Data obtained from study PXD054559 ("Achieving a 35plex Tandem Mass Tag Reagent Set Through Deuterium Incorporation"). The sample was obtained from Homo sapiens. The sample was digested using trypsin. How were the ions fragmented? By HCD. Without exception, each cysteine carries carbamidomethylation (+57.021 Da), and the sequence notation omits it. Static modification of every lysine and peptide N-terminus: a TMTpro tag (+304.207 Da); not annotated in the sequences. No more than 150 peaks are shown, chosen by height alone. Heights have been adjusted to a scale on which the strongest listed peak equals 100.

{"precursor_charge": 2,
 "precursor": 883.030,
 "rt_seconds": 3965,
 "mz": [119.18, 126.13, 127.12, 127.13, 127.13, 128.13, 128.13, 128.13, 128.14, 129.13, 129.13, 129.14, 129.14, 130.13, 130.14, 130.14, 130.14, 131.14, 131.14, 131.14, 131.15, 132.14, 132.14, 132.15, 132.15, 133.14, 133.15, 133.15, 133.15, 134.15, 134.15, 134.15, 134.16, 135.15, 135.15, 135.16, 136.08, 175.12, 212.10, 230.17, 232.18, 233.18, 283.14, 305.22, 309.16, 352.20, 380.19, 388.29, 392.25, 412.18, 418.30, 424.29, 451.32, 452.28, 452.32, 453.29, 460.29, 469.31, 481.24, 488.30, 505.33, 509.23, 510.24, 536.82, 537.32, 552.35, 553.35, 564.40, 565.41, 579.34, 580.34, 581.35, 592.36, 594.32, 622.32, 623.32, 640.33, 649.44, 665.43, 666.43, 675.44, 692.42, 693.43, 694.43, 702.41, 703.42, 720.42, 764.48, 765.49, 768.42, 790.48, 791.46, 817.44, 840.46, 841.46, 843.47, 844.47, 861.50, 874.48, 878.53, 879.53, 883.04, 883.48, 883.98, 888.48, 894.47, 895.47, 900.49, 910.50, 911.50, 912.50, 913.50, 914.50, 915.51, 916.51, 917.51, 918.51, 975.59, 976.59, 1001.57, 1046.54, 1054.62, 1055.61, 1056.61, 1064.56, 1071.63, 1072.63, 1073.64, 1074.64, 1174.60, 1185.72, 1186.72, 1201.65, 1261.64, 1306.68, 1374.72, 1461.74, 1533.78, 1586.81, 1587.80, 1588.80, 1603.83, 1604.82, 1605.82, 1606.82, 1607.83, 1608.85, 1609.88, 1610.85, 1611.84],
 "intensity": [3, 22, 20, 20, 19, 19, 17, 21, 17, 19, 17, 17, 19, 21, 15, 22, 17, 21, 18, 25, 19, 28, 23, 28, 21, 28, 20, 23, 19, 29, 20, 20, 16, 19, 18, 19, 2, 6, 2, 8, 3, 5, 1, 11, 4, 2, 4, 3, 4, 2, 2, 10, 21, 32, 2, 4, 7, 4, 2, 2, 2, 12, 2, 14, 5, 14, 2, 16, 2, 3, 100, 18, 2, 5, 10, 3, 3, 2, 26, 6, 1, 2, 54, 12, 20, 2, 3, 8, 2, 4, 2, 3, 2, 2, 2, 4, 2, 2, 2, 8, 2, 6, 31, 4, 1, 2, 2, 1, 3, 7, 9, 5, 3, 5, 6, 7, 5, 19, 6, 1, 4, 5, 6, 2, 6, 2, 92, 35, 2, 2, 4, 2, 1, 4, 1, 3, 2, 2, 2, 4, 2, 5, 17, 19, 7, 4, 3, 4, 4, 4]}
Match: FQIPPNAELK
Match probability: 0.99
Formula: C70[13C]14H135N15[15N]4O21
Calculated mass: 1764.0431 Da
Explained intensity: 73%
Bond coverage: 8 of 9
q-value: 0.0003
Precursor neutral mass: 1764.045 Da
Residues whose order the peaks leave open: A7-E8
Interpreted peaks: 126.13 tag reporter, 127.12 tag reporter, 127.13 tag reporter, 127.13 tag reporter, 128.13 tag reporter, 128.13 tag reporter, 128.13 tag reporter, 128.14 tag reporter, 129.13 tag reporter, 129.13 tag reporter, 129.14 tag reporter, 129.14 tag reporter, 130.13 tag reporter, 130.14 tag reporter, 130.14 tag reporter, 130.14 tag reporter, 131.14 tag reporter, 131.14 tag reporter, 131.14 tag reporter, 131.15 tag reporter, 132.14 tag reporter, 132.14 tag reporter, 132.15 tag reporter, 132.15 tag reporter, 133.14 tag reporter, 133.15 tag reporter, 133.15 tag reporter, 133.15 tag reporter, 134.15 tag reporter, 134.15 tag reporter, 134.15 tag reporter, 134.16 tag reporter, 135.15 tag reporter, 135.15 tag reporter, 135.16 tag reporter, 212.10 int PN, 283.14 int PNA, 305.22 cleaved tag, 309.16 int PPN, 380.19 int PPNA, 412.18 int PNAE, 424.29 a1, 451.32 y1, 452.28 b1, 452.32 y1 isotope, 453.29 b1 isotope, 488.30 y6^2+, 509.23 int PPNAE, 510.24 int PPNAE isotope, 536.82 y7^2+, 537.32 y7^2+ isotope, 552.35 a2, 553.35 a2 isotope, 564.40 y2, 565.41 y2 isotope, 580.34 b2, 581.35 b2 isotope, 622.32 int PPNAEL, 623.32 int PPNAEL isotope, 665.43 a3, 666.43 a3 isotope, 675.44 y3-H2O, 693.43 b3, 694.43 b3 isotope, 764.48 y4, 765.49 y4 isotope, 790.48 b4, 861.50 y5-NH3, 878.53 y5, 879.53 y5 isotope, 975.59 y6, 976.59 y6 isotope, 1001.57 b6, 1054.62 y7-H2O, 1055.61 y7-NH3, 1056.61 y7-NH3 isotope, 1185.72 y8, 1186.72 y8 isotope, 1201.65 b8